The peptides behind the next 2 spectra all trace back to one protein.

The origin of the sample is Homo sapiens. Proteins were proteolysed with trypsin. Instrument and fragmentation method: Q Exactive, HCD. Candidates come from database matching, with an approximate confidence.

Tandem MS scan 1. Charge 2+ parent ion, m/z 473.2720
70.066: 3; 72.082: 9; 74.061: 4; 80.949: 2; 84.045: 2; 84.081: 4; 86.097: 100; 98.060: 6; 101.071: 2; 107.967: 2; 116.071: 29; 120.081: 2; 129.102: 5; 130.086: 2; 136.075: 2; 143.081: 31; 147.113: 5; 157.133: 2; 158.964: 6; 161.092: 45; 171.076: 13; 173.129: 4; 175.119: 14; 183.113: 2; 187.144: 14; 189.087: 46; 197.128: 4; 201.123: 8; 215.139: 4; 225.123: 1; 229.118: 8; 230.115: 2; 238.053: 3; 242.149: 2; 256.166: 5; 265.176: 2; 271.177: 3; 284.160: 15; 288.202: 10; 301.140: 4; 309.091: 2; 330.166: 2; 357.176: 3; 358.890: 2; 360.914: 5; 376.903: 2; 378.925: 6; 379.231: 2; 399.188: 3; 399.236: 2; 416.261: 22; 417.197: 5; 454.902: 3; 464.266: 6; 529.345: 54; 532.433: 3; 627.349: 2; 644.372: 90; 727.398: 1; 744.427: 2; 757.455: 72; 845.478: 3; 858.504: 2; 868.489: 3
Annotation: y1 175.119; y2 288.202; y3 416.261; y4 529.345; y4^2 265.176; y5 644.372; y6 757.455; y6^2 379.231; y7 858.504; b2 189.087; b4 417.197; y2-17 271.177; y3-17 399.236; y5-17 627.349; b2-18 171.076; b3-18 284.160; b4-18 399.188; a2 161.092; parent-18^2 464.266; int(TL-28) 187.144; int(TL-18) 197.128; int(LD-28) 201.123; int(TL) 215.139; int(LD) 229.118; int(IQ) 242.149; int(TLD) 330.166; int(DIQ) 357.176; Imm-T 74.061; Imm-Q-17 84.045; Imm-L/I 86.097; Imm-Q 101.071
Matches: {"STLDIQLR": 0.99}

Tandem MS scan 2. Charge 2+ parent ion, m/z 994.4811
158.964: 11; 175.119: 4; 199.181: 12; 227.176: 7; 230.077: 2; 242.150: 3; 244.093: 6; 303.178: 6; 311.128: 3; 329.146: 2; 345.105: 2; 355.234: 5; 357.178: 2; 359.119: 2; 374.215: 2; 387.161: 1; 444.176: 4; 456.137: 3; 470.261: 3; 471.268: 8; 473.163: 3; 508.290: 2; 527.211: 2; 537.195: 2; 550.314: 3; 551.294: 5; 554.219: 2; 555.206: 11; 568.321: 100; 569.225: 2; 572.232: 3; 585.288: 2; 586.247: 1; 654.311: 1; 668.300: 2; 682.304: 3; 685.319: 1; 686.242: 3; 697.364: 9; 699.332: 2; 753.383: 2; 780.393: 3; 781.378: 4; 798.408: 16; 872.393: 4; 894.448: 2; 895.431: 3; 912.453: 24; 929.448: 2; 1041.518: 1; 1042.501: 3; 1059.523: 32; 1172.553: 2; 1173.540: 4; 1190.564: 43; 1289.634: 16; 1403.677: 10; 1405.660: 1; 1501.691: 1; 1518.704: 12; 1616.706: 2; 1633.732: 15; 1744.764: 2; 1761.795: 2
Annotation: y1 175.119; y3 303.178; y4 374.215; y5 471.268; y6 568.321; y7 697.364; y9 912.453; y10 1059.523; y12 1289.634; y13 1403.677; y14 1518.704; y15 1633.732; y16 1761.795; b2 227.176; b3 355.234; b4 470.261; b5 585.288; b6 699.332; b7 798.408; b8 929.448; b10 1190.564; y6-17 551.294; y9-18 894.448; y9-17 895.431; y10-18 1041.518; y10-17 1042.501; y15-17 1616.706; y16-17 1744.764; y16-18^2 872.393; b6-17 682.304; b7-18 780.393; b7-17 781.378; b10-18 1172.553; a2 199.181; int(N(deam)N) 230.077; int(LQ) 242.150; int(QD) 244.093; int(N(deam)NV) 329.146; int(DN(deam)N) 345.105; int(LQD) 357.178; int(QDN(deam)) 359.119; int(DN(deam)NV) 444.176; int(QDN(deam)N) 473.163
Matches: {"LLQDN(deam)NVMFNTEPPAGAR": 0.99}

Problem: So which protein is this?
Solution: E3 ubiquitin-protein ligase RNF31 (RNF31, Q96EP0).

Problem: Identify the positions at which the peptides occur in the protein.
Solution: STLDIQLR (763-770), LLQDNNVMFNTEPPAGAR (945-962).

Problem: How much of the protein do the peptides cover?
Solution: 2% (26 of 1072 residues).